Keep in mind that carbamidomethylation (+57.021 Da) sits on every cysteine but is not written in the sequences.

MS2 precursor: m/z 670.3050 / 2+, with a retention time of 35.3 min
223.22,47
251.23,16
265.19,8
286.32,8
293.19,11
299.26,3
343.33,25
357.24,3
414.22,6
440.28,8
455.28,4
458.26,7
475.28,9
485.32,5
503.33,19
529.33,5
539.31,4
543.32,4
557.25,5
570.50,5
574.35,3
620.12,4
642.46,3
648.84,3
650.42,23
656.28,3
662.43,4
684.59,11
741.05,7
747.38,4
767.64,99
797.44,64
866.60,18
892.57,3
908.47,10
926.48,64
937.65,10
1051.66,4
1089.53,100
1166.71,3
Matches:
1. SYYEFFCPVK, confident
Modifications: only the fixed ones
Calculated monoisotopic mass: 1338.5955 Da
Error: -0.0 ppm
Intensity explained: 59%
Cleavages seen: 6 of 9
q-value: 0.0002
Observed mass: 1338.595 Da
Residues whose order the peaks leave open: S1-Y2, P8-K10
What each peak is:
343.33	y3
503.33	y4
650.42	y5
797.44	y6
926.48	y7
1089.53	y8
251.23	b2
414.22	b3
543.32	b4
485.32	y4-H2O
908.47	y7-H2O
223.22	a2

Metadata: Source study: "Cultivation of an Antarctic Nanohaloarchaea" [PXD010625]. Cell pellet bead-beaten in RIPA buffer; proteins separated on 3-8% Tris-acetate gel, silver-stained, sliced by size range, reduced, alkylated, trypsin-digested in gel; nanoLC-MS/MS on Orbitrap Fusion Lumos. Conditions of this sample: run type: fraction series; organism: Candidatus Nanohaloarchaeum antarcticus with Halorubrum lacusprofundi (enrichment co-culture); material: cells (whole cell protein extract); extract: SDS-PAGE gel slice, in-gel trypsin digest; fraction: gel slice below 52 kDa. Proteolytic enzyme: trypsin. Acquisition was done on Orbitrap Fusion Lumos. Fragments were measured at unit resolution, so match them within 0.5 m/z.